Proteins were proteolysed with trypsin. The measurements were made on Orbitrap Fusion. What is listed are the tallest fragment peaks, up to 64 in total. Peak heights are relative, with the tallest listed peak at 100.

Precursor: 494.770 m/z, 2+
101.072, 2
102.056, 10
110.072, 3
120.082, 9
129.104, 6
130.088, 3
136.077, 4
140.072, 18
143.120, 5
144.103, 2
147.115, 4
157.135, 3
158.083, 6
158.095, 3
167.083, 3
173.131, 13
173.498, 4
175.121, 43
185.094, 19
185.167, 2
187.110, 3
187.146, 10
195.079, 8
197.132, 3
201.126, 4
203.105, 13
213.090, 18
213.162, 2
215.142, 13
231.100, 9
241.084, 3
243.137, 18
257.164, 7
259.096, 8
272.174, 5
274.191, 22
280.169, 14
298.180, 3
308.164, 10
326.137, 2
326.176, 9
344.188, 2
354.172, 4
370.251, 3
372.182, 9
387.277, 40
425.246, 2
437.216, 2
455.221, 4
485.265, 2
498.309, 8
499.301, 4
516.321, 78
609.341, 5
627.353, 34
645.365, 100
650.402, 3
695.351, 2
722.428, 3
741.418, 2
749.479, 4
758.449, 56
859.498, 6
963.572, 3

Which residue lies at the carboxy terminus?
Arginine, symbol R.

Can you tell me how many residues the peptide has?
The peptide has 8 residues.

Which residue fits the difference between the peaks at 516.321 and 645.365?
The spacing of 129.044 matches glutamate (E), whose residue mass is 129.043.

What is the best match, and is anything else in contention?
ETLEELVR
Confidence: 99%

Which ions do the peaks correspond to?
a1	102.056
y1-NH3	158.095
y1	175.121
LV-CO internal	185.167
TL-CO internal	187.146
TL-H2O internal	197.132
a2	203.105
b2-H2O	213.090
LV internal	213.162
TL internal	215.142
b2	231.100
EE-H2O internal	241.084
LE internal	243.137
y2-NH3	257.164
EE internal	259.096
y2	274.191
b3-H2O	326.176
b3	344.188
LEE-H2O internal	354.172
y3-NH3	370.251
LEE internal	372.182
y3	387.277
b4-H2O	455.221
LEEL internal	485.265
y4-H2O	498.309
y4	516.321
y5-H2O	627.353
y5	645.365
y6-NH3	741.418
y6	758.449
y7	859.498

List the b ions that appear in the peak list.
b2 and b3.

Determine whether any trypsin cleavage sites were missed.
Count: 0.

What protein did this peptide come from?
Histidine--tRNA ligase, cytoplasmic (HARS1, A0A8D1BH34), residues 5 to 12; number of other genes with the same peptide: 11.